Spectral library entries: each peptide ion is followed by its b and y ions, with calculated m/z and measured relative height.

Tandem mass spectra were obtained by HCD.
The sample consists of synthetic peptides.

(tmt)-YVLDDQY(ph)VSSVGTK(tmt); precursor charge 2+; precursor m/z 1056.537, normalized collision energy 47
376.28;200(y1) 393.23;1000(b1) 477.32;80(y2) 492.30;400(b2) 534.34;180(y3)
605.39;100(b3) 633.41;50(y4) 720.41;180(b4) 807.48;40(y6) 835.44;180(b5)
906.55;10(y7) 963.50;70(b6)

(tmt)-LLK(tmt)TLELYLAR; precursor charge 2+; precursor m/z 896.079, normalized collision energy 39
175.12;790(y1) 246.16;130(y2) 343.25;570(b1) 359.24;100(y3) 456.34;260(b2)
514.37;170(b5^2+) 522.30;140(y4) 578.89;1000(b6^2+) 635.43;950(b7^2+) 668.41;60(y9^2+)
716.96;560(b8^2+) 724.96;140(y10^2+) 764.43;60(y6) 773.50;270(b9^2+) 809.02;140(b10^2+)
813.60;220(b3) 877.51;110(y7) 914.64;130(b4) 978.56;270(y8) 1027.73;100(b5)
1156.77;340(b6) 1269.85;190(b7) 1335.82;250(y9) 1432.92;180(b8) 1448.90;310(y10)
1546.00;110(b9) 1617.04;210(b10)

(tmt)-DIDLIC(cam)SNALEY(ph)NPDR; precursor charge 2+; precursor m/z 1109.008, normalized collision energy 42
175.12;420(y1) 290.15;20(y2) 345.20;590(b1) 387.20;180(y3) 458.28;110(b2)
501.24;60(y4) 573.31;1000(b3) 686.39;290(b4) 744.27;60(y5) 799.48;170(b5)
873.31;10(y6) 959.51;30(b6) 986.40;20(y7) 1046.54;10(b7) 1057.44;30(y8)
1160.58;40(b8) 1231.62;30(b9) 1258.51;20(y10) 1418.54;20(y11) 1644.71;10(y13)

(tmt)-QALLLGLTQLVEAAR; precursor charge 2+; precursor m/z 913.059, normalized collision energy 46
175.12;490(y1) 246.16;70(y2) 317.19;290(y3) 358.23;1000(b1) 429.27;930(b2)
446.24;80(y4) 542.35;750(b3) 545.30;60(y5) 655.43;530(b4) 658.39;60(y6)
768.52;210(b5) 786.45;40(y7) 825.54;370(b6) 887.49;40(y8) 938.62;80(b7)
1000.58;20(y9) 1039.67;30(b8) 1057.60;110(y10) 1170.68;80(y11) 1283.77;60(y12)
1396.85;20(y13) 1467.89;40(y14)

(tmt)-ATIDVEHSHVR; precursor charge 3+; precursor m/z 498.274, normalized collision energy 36
175.12;180(y1) 274.19;60(y2) 301.21;70(b1) 318.17;140(y5^2+) 382.69;20(y6^2+)
402.26;180(b2) 411.25;110(y3) 432.23;20(y7^2+) 498.27;740(b7^2+) 515.34;130(b3)
541.79;20(b8^2+) 596.81;20(y10^2+) 630.37;1000(b4) 635.34;330(y5) 659.85;10(b10^2+)
729.43;190(b5) 764.38;160(y6) 858.48;240(b6) 863.45;40(y7) 978.48;70(y8)
995.54;10(b7)

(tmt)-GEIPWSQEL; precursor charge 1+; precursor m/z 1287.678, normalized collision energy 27
287.19;10(b1) 389.20;10(y3) 416.23;250(b2) 476.24;30(y4) 529.32;1000(b3)
626.37;80(b4) 662.31;10(y5) 759.37;560(y6) 812.45;250(b5) 872.45;50(y7)
899.48;190(b6) 1027.54;160(b7) 1156.58;330(b8)

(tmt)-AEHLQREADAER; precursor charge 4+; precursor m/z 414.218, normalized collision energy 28
175.12;150(y1) 284.16;430(b3^2+) 301.21;50(b1) 304.16;40(y2) 322.19;30(b6^3+)
340.70;50(b4^2+) 363.19;60(y9^3+) 365.20;50(b7^3+) 375.20;260(y3) 388.88;40(b8^3+)
404.73;30(b5^2+) 408.87;190(y10^3+) 423.71;80(y7^2+) 427.22;340(b9^3+) 430.25;620(b2)
450.90;40(b10^3+) 487.74;780(y8^2+) 490.23;90(y4) 493.92;80(b11^3+) 544.28;1000(y9^2+)
547.30;10(b7^2+) 561.26;30(y5) 567.31;250(b3) 582.82;10(b8^2+) 612.81;30(y10^2+)
640.33;50(b9^2+) 675.85;40(b10^2+) 677.33;10(y11^2+) 690.31;20(y6)

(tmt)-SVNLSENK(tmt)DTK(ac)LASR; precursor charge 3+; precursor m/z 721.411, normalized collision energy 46
175.12;660(y1) 262.15;160(y2) 317.20;1000(b1) 333.19;180(y3) 416.27;440(b2)
446.27;130(y4) 530.31;770(b3) 595.36;20(y8^2+) 616.38;150(y5) 643.40;170(b4)
652.38;40(y9^2+) 717.43;570(y6) 723.40;60(b9^2+) 730.43;130(b5) 760.42;40(y11^2+)
773.93;40(b10^2+) 832.45;90(y7) 859.47;100(b6) 973.52;50(b7)

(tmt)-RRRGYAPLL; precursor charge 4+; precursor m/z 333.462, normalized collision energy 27
132.10;160(y1) 252.50;10(b4^3+) 306.86;60(b5^3+) 330.54;710(b6^3+) 362.89;1000(b7^3+)
395.23;20(y7^2+) 400.58;90(b8^3+) 459.78;40(b5^2+) 495.30;260(b6^2+) 543.83;20(b7^2+)

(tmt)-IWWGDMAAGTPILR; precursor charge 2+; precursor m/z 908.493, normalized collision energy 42
175.12;530(y1) 288.20;90(y2) 343.25;1000(b1) 401.29;10(y3) 498.34;210(y4)
529.33;340(b2) 599.39;30(y5) 656.41;70(y6) 715.41;70(b3) 727.45;60(y7)
772.43;30(b4) 798.48;70(y8) 887.46;300(b5) 929.52;380(y9) 1018.50;90(b6)
1044.55;30(y10) 1089.54;70(b7) 1101.57;130(y11) 1160.58;30(b8) 1217.60;30(b9)
1287.65;90(y12) 1318.65;10(b10) 1473.73;60(y13)

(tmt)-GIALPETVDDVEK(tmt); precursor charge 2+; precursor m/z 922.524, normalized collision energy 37
287.19;250(b1) 376.28;320(y1) 400.28;440(b2) 471.31;1000(b3) 505.32;170(y2)
584.40;560(b4) 604.39;270(y3) 719.41;180(y4) 810.49;50(b6) 834.44;80(y5)
911.54;30(b7) 933.51;40(y6) 1010.61;10(b8) 1034.56;50(y7) 1125.64;20(b9)
1163.60;10(y8) 1240.66;30(b10) 1260.65;180(y9) 1373.74;10(y10) 1444.77;10(y11)

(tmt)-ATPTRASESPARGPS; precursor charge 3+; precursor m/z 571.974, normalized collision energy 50
203.10;380(y2) 260.12;120(y3) 292.66;50(y6^2+) 301.21;460(b1) 378.73;60(b5^2+)
402.26;1000(b2) 414.25;20(b6^2+) 416.23;70(y4) 457.77;30(b7^2+) 487.26;80(y5)
522.29;220(b8^2+) 557.78;20(y11^2+) 565.80;230(b9^2+) 584.32;340(y6) 600.36;130(b4)
614.33;70(b10^2+) 649.85;60(b11^2+) 656.83;40(y13^2+) 671.35;310(y7) 800.39;110(y8)
887.42;130(y9) 958.46;150(y10) 1114.56;40(y11)

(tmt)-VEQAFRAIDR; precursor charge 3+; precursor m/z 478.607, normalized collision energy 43
175.12;1000(y1) 290.15;90(y2) 315.69;20(y5^2+) 329.24;250(b1) 389.22;20(y6^2+)
403.23;90(y3) 424.74;20(y7^2+) 458.28;370(b2) 474.27;240(y4) 480.78;130(b6^2+)
488.77;80(y8^2+) 516.30;40(b7^2+) 553.29;60(y9^2+) 572.84;20(b8^2+) 586.34;230(b3)
630.35;70(b9^2+) 657.38;120(b4) 804.45;30(b5) 960.55;10(b6) 1105.57;10(y9)

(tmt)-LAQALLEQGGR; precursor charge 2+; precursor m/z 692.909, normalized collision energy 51
175.12;400(y1) 232.14;80(y2) 289.16;140(y3) 343.25;690(b1) 414.29;580(b2)
417.22;220(y4) 542.35;1000(b3) 546.26;50(y5) 613.39;670(b4) 659.35;50(y6)
726.47;160(b5) 772.43;20(y7) 839.56;20(b6) 843.47;30(y8) 1042.56;20(y10)